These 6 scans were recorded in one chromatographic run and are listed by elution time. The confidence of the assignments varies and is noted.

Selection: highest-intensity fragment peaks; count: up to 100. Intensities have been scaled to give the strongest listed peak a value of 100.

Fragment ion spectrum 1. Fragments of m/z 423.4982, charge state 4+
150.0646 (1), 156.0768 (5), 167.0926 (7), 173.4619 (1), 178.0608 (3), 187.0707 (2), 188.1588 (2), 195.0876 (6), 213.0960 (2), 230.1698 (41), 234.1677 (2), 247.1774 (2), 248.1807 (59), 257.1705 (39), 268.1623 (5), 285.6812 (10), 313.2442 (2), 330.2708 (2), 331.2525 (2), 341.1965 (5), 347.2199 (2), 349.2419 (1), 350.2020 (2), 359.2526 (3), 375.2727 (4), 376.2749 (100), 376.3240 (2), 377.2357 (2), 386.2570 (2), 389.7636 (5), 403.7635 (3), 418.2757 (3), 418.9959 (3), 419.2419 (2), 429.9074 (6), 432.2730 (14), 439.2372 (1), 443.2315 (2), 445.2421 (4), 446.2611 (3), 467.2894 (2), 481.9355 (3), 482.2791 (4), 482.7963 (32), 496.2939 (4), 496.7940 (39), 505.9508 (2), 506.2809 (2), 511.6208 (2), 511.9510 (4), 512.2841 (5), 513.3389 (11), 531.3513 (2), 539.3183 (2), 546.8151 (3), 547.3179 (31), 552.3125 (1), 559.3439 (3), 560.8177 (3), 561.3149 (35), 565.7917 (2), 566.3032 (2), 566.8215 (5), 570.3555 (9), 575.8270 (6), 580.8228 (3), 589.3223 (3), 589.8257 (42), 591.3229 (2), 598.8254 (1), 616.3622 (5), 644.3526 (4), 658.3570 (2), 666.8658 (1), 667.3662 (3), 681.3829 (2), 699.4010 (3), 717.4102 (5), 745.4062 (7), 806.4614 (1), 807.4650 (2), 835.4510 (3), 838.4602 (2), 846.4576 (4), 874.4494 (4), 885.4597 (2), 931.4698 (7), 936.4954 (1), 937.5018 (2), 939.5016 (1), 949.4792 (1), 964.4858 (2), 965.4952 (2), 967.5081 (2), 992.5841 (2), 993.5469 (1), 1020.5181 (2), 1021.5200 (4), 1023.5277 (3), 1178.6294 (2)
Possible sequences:
- (+229.16)-M(+31.99)LK(+229.16)EEGHK(+229.16): 90%
Matched peaks: {"167.0926": "int(GH-CO)", "187.0707": "int(EG)", "195.0876": "int(GH)", "230.1698": "whole tag", "257.1705": "y(2)++", "285.6812": "y(3)++", "341.1965": "y(4)-H2O++", "350.2020": "y(4)++", "359.2526": "y(1)-NH3", "376.2749": "y(1)", "418.9959": "p-H2O++++", "419.2419": "p-NH3++++", "432.2730": "b(3)++", "439.2372": "b(7)+++", "496.7940": "b(4)++", "506.2809": "b(2)", "513.3389": "y(2)", "552.3125": "b(5)-H2O++", "561.3149": "b(5)++", "570.3555": "y(3)", "580.8228": "b(6)-H2O++", "589.8257": "b(6)++", "658.3570": "b(7)++", "681.3829": "y(4)-H2O", "699.4010": "y(4)", "992.5841": "b(4)"}

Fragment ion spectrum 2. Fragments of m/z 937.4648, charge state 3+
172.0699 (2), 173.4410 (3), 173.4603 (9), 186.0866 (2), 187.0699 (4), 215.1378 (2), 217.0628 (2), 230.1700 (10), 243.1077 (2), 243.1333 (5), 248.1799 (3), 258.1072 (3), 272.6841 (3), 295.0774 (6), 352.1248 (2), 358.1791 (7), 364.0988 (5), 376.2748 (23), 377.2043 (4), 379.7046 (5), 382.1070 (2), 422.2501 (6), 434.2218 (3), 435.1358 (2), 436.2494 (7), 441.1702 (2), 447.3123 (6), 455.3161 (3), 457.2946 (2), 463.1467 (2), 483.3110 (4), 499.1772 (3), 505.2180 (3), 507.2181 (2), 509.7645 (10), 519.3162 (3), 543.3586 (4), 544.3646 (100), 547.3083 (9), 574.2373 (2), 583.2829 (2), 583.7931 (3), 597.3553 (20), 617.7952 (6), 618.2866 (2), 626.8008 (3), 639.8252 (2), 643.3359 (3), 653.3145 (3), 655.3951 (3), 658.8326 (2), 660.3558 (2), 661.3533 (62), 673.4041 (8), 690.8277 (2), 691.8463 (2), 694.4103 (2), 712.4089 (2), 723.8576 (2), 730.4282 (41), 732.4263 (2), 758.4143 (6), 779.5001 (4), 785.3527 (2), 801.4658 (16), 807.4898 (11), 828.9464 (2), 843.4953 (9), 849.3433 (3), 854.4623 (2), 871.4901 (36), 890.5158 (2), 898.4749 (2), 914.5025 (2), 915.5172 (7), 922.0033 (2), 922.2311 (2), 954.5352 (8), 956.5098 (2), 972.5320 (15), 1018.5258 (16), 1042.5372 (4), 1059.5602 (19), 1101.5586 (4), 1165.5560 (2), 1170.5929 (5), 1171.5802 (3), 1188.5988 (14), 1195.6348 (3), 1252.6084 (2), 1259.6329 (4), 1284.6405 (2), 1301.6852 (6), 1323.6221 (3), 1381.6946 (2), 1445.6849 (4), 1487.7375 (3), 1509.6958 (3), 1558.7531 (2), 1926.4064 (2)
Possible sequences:
- (+229.16)-M(+15.99)GINPIMM(+31.99)SAGELESGNAGEPAK(+229.16): 60%
- (+229.16)-M(+15.99)GINPIM(+31.99)MSAGELESGNAGEPAK(+229.16): 30%
Matched peaks (best match): {"172.0699": "int(GN)", "186.0866": "int(NA)", "187.0699": "int(GE)", "215.1378": "int(EL-CO)", "230.1700": "whole tag", "243.1077": "int(GNA)", "243.1333": "int(EL)", "258.1072": "int(AGE)", "272.6841": "y(3)++", "295.0774": "int(MM(+31.99))", "364.0988": "int(MM(+31.99)S-H2O)", "376.2748": "y(1)", "377.2043": "b(1)", "382.1070": "int(MM(+31.99)S)", "434.2218": "b(2)", "447.3123": "y(2)", "483.3110": "b(3)-CH4SO", "519.3162": "a(3)", "544.3646": "y(3)", "547.3083": "b(3)", "597.3553": "b(4)-CH4SO", "643.3359": "b(4)-H2O", "655.3951": "y(4)-H2O", "661.3533": "b(4)", "673.4041": "y(4)", "694.4103": "b(5)-CH4SO", "712.4089": "y(5)-H2O", "730.4282": "y(5)", "758.4143": "b(5)", "801.4658": "y(6)", "807.4898": "b(6)-CH4SO", "843.4953": "a(6)", "854.4623": "b(6)-NH3", "871.4901": "b(6)", "898.4749": "y(7)-NH3", "915.5172": "y(7)", "954.5352": "y(8)-H2O", "972.5320": "y(8)", "1042.5372": "y(9)-NH3", "1059.5602": "y(9)", "1101.5586": "b(8)-CH4SO", "1165.5560": "b(8)", "1170.5929": "y(10)-H2O", "1171.5802": "y(10)-NH3", "1188.5988": "y(10)", "1252.6084": "b(9)", "1259.6329": "b(10)-CH4SO", "1284.6405": "y(11)-NH3", "1301.6852": "y(11)", "1323.6221": "b(10)", "1445.6849": "b(12)-CH4SO", "1487.7375": "y(13)", "1509.6958": "b(12)"}

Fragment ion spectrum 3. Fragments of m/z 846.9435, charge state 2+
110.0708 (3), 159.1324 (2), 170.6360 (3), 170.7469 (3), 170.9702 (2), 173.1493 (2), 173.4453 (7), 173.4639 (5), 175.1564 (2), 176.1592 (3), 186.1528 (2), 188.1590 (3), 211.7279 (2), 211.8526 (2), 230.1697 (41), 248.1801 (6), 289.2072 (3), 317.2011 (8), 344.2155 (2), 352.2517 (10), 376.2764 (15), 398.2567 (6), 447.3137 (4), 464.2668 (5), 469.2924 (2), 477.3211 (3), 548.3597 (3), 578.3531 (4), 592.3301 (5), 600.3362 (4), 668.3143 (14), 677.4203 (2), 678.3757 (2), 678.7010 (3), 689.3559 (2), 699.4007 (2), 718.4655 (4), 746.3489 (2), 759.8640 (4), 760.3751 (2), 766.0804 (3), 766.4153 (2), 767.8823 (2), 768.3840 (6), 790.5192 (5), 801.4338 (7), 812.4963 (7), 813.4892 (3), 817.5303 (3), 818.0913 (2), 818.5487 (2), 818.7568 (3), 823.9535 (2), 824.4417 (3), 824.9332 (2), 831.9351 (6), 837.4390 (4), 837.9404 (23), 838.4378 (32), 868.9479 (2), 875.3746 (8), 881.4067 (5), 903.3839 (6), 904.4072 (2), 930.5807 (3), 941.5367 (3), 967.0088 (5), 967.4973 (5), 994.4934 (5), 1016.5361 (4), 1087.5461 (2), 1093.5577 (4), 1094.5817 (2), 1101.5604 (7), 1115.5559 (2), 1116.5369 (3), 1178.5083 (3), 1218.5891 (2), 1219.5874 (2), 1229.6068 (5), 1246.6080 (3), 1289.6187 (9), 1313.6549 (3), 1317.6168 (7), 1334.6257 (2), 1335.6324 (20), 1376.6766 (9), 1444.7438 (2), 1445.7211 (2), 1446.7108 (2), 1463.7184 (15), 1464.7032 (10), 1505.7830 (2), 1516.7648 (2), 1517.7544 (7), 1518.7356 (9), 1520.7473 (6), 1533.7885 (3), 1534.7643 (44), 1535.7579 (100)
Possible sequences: none found

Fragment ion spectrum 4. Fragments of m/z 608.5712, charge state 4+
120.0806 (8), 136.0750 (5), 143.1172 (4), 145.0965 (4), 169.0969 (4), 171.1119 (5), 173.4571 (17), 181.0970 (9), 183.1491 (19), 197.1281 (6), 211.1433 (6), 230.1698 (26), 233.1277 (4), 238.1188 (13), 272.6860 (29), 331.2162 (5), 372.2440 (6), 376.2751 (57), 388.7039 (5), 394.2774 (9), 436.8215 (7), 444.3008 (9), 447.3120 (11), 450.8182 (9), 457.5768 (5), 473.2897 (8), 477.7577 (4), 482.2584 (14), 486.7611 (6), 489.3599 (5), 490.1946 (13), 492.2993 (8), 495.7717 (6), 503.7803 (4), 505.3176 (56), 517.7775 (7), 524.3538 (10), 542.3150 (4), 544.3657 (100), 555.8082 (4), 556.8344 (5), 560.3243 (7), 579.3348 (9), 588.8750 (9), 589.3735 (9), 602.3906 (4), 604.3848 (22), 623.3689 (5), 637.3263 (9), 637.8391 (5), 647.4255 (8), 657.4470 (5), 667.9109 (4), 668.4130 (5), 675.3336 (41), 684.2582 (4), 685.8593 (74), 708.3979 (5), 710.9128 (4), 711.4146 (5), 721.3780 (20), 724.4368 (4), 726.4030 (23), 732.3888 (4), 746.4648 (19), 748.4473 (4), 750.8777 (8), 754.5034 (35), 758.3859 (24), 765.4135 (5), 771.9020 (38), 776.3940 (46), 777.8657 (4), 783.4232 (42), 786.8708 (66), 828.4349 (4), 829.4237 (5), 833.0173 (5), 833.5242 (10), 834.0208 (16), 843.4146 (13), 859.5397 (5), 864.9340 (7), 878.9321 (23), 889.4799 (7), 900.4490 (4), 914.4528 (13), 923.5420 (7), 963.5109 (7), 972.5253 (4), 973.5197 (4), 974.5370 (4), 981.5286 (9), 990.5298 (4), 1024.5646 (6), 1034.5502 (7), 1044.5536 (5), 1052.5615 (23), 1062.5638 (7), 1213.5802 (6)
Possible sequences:
- (+229.16)-AATSDTLTAPYNDIAAVEK(+229.16) plus a sodium ion in place of a proton (+21.982 Da), site not determined: 90%
Matched peaks: {"136.0750": "imm(Y)", "230.1698": "whole tag", "372.2440": "b(2)", "376.2751": "y(1)", "473.2897": "b(3)", "505.3176": "y(2)", "542.3150": "b(4)-H2O", "555.8082": "y(8)++", "560.3243": "b(4)", "604.3848": "y(3)", "637.3263": "y(9)++", "685.8593": "y(10)++", "721.3780": "y(11)++", "746.4648": "y(5)", "758.3859": "b(6)-H2O", "771.9020": "y(12)++", "776.3940": "b(6)", "828.4349": "y(13)++", "859.5397": "y(6)", "889.4799": "b(7)", "972.5253": "b(8)-H2O", "990.5298": "b(8)"}

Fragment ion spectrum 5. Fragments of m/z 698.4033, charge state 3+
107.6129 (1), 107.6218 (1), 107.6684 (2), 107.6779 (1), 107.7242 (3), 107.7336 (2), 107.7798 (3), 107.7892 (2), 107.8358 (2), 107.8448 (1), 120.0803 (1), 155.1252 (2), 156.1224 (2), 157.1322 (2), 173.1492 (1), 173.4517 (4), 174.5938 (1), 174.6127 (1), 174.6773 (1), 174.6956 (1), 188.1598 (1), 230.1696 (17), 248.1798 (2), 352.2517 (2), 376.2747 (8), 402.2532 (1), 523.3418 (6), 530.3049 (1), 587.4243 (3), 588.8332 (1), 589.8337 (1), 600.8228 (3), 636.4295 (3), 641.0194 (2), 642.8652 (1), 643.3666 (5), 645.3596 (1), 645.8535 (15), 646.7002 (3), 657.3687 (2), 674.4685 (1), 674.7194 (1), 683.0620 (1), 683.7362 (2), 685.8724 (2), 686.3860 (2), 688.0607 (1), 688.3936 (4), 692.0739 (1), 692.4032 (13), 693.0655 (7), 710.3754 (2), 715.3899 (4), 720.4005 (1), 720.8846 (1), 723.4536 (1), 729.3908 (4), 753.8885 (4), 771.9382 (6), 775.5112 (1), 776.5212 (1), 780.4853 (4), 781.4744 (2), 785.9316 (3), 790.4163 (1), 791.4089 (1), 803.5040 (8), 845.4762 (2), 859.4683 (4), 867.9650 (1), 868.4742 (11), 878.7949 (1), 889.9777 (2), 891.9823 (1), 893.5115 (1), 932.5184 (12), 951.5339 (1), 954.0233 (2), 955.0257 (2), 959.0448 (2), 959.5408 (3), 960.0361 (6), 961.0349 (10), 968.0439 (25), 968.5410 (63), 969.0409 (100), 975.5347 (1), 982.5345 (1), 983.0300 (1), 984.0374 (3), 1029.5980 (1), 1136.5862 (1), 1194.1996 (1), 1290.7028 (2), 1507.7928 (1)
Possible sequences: unidentified

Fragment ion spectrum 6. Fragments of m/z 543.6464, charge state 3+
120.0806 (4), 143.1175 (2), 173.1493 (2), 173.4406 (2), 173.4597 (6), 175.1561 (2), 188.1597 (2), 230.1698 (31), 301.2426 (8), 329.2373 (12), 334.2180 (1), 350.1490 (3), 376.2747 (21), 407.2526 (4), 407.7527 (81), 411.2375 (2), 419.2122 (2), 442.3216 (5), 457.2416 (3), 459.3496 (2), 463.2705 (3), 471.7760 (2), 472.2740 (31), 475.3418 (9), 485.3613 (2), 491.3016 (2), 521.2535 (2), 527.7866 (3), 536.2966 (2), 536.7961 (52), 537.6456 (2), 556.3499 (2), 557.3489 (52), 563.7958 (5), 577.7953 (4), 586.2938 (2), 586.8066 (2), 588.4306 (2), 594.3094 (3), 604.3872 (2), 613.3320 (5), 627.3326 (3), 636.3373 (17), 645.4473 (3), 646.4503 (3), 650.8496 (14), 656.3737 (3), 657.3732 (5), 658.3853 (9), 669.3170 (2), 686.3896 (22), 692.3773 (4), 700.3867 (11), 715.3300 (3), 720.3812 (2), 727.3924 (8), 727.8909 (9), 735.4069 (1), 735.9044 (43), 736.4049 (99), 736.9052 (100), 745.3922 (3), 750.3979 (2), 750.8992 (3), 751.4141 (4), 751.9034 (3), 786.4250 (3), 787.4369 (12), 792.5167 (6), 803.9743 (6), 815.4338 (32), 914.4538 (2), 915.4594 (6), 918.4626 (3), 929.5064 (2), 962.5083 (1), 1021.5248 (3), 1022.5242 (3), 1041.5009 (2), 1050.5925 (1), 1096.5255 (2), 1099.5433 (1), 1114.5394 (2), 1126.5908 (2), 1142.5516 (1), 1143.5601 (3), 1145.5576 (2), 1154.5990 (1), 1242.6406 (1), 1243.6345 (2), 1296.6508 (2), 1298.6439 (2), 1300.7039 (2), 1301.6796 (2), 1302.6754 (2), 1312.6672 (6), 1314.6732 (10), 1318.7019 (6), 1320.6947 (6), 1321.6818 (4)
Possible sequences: no peptide assigned

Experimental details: The sample under study is from Arabidopsis thaliana. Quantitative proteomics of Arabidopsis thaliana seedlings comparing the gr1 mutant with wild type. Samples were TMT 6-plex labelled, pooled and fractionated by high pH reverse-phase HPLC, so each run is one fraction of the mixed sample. The sample: material: seedling. Enzymatic digestion was performed using trypsin. Spectra were recorded on Q Exactive using HCD fragmentation.